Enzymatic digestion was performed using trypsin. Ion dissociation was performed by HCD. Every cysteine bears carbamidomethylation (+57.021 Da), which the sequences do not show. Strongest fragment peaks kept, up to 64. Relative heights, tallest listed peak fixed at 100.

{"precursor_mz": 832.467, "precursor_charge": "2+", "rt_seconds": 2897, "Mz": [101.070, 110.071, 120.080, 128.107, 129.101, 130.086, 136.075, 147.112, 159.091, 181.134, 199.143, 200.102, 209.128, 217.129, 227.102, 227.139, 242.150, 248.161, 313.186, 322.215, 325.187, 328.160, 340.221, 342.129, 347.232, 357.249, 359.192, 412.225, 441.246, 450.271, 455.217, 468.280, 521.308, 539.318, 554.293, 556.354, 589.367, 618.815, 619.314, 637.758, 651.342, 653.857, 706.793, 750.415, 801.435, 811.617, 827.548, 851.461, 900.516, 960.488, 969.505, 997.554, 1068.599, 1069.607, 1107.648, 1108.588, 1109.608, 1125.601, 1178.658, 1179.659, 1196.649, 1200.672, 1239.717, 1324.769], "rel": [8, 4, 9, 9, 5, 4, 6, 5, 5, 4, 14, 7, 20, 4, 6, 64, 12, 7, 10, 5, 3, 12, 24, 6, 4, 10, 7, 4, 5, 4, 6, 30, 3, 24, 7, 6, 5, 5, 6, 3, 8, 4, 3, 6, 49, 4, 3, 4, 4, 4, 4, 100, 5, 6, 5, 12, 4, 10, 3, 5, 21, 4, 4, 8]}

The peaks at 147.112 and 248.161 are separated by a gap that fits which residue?
Gap of 101.049 observed, consistent with residue mass 101.048 for threonine (T).

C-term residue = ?
Lysine, K.

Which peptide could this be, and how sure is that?
(+42.01)-LALQAQPVPDELVTK (confident, 99%)

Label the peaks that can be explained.
101.07  Imm-Q
128.11  a1+
129.10  y1-H2O+
130.09  y1-NH3+
147.11  y1+
199.14  a2+
200.10  internal QA
209.13  b2-H2O+
227.14  b2+
242.15  internal LQ
248.16  y2+
313.19  internal ALQ
322.22  b3-H2O+
325.19  internal QPV
328.16  internal QAQ
340.22  b3+
342.13  internal PDE
347.23  y3+
441.25  internal LQAQ
450.27  b4-H2O+
468.28  b4+
521.31  b5-H2O+
539.32  b5+
653.86  y12-H2O++
801.44  y7+
997.55  y9+
1108.59  y10-NH3+
1125.60  y10+
1196.65  y11+

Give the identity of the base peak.
The ion y9+ accounts for m/z 997.554: the last 9 residues (PVPDELVTK), charge 1+.

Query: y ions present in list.
y1, y2, y3, y7, y9, y10 and y11.

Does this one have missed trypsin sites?
No.

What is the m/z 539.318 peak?
Assignment for m/z 539.318: b5+, i.e. the first 5 residues (LALQA), charge 1+.